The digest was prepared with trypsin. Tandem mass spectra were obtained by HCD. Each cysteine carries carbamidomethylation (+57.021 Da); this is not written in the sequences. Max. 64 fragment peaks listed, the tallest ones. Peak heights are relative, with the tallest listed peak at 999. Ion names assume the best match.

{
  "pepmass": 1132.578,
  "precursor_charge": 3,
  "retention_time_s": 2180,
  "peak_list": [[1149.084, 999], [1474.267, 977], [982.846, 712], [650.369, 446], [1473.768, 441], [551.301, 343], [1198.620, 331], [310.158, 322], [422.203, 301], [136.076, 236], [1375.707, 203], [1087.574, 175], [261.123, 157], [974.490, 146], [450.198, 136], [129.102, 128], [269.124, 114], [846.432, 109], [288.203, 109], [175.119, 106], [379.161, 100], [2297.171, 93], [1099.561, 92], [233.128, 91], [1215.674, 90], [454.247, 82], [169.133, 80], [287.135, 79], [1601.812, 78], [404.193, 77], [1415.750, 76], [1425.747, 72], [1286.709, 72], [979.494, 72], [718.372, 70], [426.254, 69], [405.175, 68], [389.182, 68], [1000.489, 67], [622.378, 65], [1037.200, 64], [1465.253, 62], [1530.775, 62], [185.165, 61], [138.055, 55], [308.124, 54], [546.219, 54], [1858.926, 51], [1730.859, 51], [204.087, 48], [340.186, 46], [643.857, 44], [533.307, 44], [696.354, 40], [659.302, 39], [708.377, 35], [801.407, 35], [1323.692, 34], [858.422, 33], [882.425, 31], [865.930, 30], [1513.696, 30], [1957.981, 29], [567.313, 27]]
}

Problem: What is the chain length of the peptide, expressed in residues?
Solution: 29 residues.

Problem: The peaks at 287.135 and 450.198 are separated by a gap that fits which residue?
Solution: A difference of 163.063 is observed; it matches tyrosine (Y), residue mass 163.063.

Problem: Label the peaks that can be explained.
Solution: 136.08: Y immonium; 175.12: y1; 233.13: YP-28 internal; 261.12: YP internal; 269.12: b4-18; 287.14: b4; 288.20: y2; 308.12: SGY internal; 340.19: PLE internal; 379.16: ASGY internal; 405.18: SGYP internal; 422.20: a5; 426.25: VK(+226.08)-28 internal; 450.20: b5; 454.25: VK(+226.08) internal; 551.30: PVK(+226.08) internal; 567.31: PLEVQ internal; 643.86: y11^2+; 650.37: PVK(+226.08)V internal; 696.35: PLEVQE internal; 708.38: y12^2+; 718.37: y6; 801.41: y14^2+; 846.43: y7; 865.93: y15^2+; 974.49: y8; 979.49: y17^2+; 1000.49: b8; 1087.57: y9; 1099.56: b9; 1149.08: y20^2+; 1198.62: y21^2+; 1215.67: y10; 1286.71: y11; 1375.71: y22^2+; 1415.75: y12; 1465.25: y24-17^2+; 1473.77: y24^2+; 1474.27: y24^2+ isotope; 1530.78: y13; 1601.81: y14; 1730.86: y15; 1858.93: y16; 1957.98: y17; 2297.17: y20

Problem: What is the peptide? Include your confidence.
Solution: {"AASGYPVK(+226.08)VPLEVQEADEAKLQQTEAELR": 0.90}

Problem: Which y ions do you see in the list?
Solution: y1, y2, y6, y7, y8, y9, y10, y11, y12, y13, y14, y15, y16, y17, y20, y21, y22 and y24.

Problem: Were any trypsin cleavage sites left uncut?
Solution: Missed cleavage count: 1; located after K20.